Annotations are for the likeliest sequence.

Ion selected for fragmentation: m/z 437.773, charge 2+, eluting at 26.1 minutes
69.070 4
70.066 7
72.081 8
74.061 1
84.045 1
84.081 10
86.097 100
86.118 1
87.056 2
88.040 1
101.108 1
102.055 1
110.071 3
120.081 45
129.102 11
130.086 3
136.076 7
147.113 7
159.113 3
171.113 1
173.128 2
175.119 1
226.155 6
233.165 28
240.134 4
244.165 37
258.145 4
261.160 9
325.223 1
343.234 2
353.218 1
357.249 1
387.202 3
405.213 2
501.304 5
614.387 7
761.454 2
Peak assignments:
- 70.066: immonium P
- 84.081: immonium K-NH3
- 86.097: immonium L/I
- 101.108: immonium K
- 120.081: immonium F
- 129.102: y1-H2O
- 130.086: y1-NH3
- 147.113: y1
- 171.113: int. IG
- 226.155: y2-H2O
- 233.165: a2
- 240.134: int. IGS-H2O
- 244.165: y2
- 258.145: int. IGS
- 261.160: b2
- 357.249: y3
- 405.213: int. FIGS
- 501.304: y5
- 614.387: y6
- 761.454: y7
Proposed peptide: IFIGSIPK - confident, 99%
Modified residues: none
Molecular formula: C43H71N9O10
Theoretical neutral mass: 873.5324 Da
Matched intensity: 87%
Order not fixed by the main ion series: G4-S5

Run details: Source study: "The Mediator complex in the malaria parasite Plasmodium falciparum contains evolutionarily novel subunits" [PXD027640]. Sample origin: Plasmodium falciparum 3D7. Sample details: strain: 3D7; genotype: PfMed31 HA-tagged; treatment: bait: PfMed31-HA. Enzyme used for proteolysis: trypsin. Spectra were acquired on Q Exactive.